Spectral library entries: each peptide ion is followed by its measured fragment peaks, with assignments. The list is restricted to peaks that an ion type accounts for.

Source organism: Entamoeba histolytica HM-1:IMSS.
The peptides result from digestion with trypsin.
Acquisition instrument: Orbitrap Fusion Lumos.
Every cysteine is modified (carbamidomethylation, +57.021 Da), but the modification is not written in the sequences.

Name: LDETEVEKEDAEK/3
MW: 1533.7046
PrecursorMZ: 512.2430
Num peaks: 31
201.123 57 a2
203.102 18 int(ET-CO)
213.087 15 int(ET-H2O)
217.082 42 int(DE-CO)
229.118 47 b2
231.098 31 int(ET)
245.077 54 int(DE)
258.145 19 y2-H2O
276.155 10 y2
328.114 20 int(DET-H2O)
346.124 18 int(DET)
347.192 30 y3
462.219 17 y4
474.239 20 y8(2+)
475.168 16 int(DETE)
529.755 12 y9-H2O(2+)
538.759 17 y9(2+)
573.252 19 y5-H2O
589.283 61 y10(2+)
591.261 27 y5
644.798 39 y11-H2O(2+)
653.803 35 y11(2+)
702.306 22 y12-H2O(2+)
711.317 100 y12(2+)
719.356 36 y6
830.390 16 y7-H2O
831.380 11 y7-NH3
848.399 67 y7
947.466 56 y8
1076.516 31 y9
1177.558 23 y10
Est. probability: 0.99

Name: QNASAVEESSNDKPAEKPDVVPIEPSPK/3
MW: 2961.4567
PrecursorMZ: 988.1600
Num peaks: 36
226.082 21 b2-NH3
243.109 43 b2
244.166 48 y2
296.136 13 b3-H2O
297.119 26 b3-NH3
314.147 30 b3
384.150 21 b4-NH3
410.240 20 y4-H2O
426.235 13 int(KPAE)
428.250 81 y4
454.205 22 b5-H2O
455.188 32 b5-NH3
554.256 20 b6-NH3
557.295 14 y5
571.284 12 b6
767.430 87 y7
801.942 21 y15(2+)
802.443 23 y15(2+) 13C
865.987 25 y16(2+)
866.490 41 y8
884.410 20 b17-H2O(2+)
965.566 20 y9
982.156 43 parent-H2O(3+)
1067.556 32 y20(2+)
1132.077 34 y21(2+)
1177.646 100 y11
1188.094 18 y22-NH3(2+)
1196.598 61 y22(2+)
1214.490 12 b12-H2O
1246.133 29 y23(2+)
1246.633 49 y23(2+) 13C
1281.650 22 y24(2+)
1305.738 17 y12
1325.165 20 y25(2+)
1360.681 22 y26(2+)
1602.872 45 y15
Est. probability: 0.99